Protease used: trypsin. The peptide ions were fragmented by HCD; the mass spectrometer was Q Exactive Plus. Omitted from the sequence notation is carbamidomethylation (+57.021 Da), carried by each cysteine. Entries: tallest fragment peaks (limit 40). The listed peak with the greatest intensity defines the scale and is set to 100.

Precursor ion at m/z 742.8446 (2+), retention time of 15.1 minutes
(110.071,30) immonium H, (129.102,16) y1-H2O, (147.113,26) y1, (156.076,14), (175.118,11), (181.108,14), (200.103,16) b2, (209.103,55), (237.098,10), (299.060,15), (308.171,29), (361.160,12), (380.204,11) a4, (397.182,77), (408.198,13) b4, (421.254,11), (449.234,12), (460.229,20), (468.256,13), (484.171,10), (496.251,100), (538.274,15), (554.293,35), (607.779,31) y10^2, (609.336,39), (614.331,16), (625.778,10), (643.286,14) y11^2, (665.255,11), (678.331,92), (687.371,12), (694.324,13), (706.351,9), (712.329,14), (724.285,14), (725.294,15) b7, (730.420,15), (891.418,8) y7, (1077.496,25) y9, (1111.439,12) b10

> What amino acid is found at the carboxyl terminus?
Lysine, i.e. K.

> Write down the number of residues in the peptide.
Residue count: 13.

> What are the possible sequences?
AQAHGEMEEQQVK, 0.99